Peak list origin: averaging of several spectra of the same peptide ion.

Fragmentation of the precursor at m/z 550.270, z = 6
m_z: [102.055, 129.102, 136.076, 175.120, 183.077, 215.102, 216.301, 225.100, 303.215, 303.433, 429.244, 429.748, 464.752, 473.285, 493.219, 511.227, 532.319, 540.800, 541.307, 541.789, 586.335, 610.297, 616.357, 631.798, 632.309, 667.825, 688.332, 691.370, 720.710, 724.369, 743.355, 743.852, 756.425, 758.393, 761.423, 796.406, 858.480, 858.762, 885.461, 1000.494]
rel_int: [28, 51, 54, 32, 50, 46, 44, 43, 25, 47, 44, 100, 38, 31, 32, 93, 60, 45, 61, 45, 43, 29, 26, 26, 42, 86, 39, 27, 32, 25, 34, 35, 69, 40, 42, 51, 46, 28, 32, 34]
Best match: SHQTGVNGENNSVRLSIQGGHLGHDNN[+0.9840]GGIAR (fair); or SHQTGVNGENNSVRLSIQGGHLGHDN[+0.9840]NGGIAR (speculative)
From protein: Antigen 43 (flu, P39180)
Protein positions: 732-763
Species: Escherichia coli
Fragment assignments for the first candidate:
| m/z | ion |
|---|---|
| 511.23 | b5 |
| 796.41 | y23^3 |
| 225.10 | b2 |
| 758.39 | y22^3 |
| 688.33 | y14^2 |
| 743.85 | y15-17^2 |
| 743.36 | y15-18^2 |
| 493.22 | b5-18 |
| 175.12 | y1 |
| 473.29 | y5 |
| 610.30 | b6 |
| 102.06 | imm. E |
| 691.37 | y20^3 |

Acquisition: The biological source of the sample is Escherichia coli. Method used for fragmentation: HCD.